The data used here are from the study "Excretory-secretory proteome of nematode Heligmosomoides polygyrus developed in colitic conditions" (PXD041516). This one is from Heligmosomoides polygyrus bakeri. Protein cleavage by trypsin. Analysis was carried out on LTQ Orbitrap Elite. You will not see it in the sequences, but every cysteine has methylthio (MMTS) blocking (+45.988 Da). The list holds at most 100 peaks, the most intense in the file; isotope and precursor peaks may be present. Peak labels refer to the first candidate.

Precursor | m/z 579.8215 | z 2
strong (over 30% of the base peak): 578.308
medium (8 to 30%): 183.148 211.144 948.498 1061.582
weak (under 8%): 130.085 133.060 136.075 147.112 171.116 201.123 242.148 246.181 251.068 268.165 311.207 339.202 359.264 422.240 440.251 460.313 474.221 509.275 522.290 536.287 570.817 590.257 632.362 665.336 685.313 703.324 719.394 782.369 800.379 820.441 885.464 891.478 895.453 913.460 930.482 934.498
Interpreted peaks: 147.112 (y1 +K), 246.181 (y2 +V), 359.264 (y3 +L), 460.313 (y4 +T), 632.362 (y6 +GD), 719.394 (y7 +S), 820.441 (y8 +T), 891.478 (y9 +A), 948.498 (y10 +G), 1061.582 (y11 +L), 211.144 (b2 +PL), 268.165 (b3 +G), 339.202 (b4 +A), 440.251 (b5 +T), 800.379 (b9), 913.460 (b10 +L), 130.085 (y1-NH3), 930.482 (y10-H2O), 522.290 (y11-H2O 2+), 422.240 (b5-H2O), 509.275 (b6-H2O), 782.369 (b9-H2O), 895.453 (b10-H2O), 183.148 (a2), 311.207 (a4), 885.464 (a10), 570.817 (p-H2O 2+), 242.148 (int(LGA))
Proposed peptide: PLGATSGDTLVK
Confidence: 0.99
Competing matches: none
Formula: C50H87N13O18; Calculated mass: 1157.6292 Da; Intensity explained: 52%; From protein: Ubiquitin carboxyl-terminal hydrolase (HPBE_LOCUS12333, A0A3P8CUZ9); Location: 159-170; Species: Heligmosomoides polygyrus; Precursor neutral mass: 1157.628 Da